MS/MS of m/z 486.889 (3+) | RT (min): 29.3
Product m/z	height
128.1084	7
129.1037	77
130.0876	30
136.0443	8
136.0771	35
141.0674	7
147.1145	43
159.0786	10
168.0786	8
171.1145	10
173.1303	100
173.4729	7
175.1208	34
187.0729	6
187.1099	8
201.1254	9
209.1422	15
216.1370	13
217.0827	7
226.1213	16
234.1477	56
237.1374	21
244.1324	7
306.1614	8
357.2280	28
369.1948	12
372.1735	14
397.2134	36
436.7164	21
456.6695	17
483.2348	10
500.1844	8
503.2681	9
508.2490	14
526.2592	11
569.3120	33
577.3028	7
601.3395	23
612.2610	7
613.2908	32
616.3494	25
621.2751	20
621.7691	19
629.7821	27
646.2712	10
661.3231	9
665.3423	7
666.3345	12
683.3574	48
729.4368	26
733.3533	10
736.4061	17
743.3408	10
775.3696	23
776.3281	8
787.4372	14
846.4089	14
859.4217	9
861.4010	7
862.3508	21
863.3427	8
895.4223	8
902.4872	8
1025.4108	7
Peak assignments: 147.1145 is y1 +K, 234.1477 is y2 +S, 397.2134 is y3 +Y, 526.2592 is y4 +E, 613.2908 is y5 +S, 776.3281 is y6 +M[Dioxidation], 629.7821 is y10^2+, 201.1254 is b2 +SI, 357.2280 is b3 +R, 569.3120 is b5 +PD, 683.3574 is b6 +N, 129.1037 is y1-H2O, 130.0876 is y1-NH3, 216.1370 is y2-H2O, 508.2490 is y4-H2O, 621.2751 is y10-NH3^2+, 665.3423 is b6-H2O, 666.3345 is b6-NH3, 173.1303 is a2, 217.0827 is internal-SE, 369.1948 is internal-RPD, 483.2348 is internal-RPDN, 136.0771 is Y immonium
What it could be:
1. SIRPDNM[Dioxidation]SEYSK	0.90
Modified residues: dioxidation on M7 | Explained intensity: 56% | Bonds covered: 9 of 11 | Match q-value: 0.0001 | Measured neutral mass: 1457.645 Da

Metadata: The sample derives from Sus scrofa. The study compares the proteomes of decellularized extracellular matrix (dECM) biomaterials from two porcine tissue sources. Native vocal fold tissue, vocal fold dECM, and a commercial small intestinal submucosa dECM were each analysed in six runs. The digestion used trypsin. Which instrument? Orbitrap Fusion.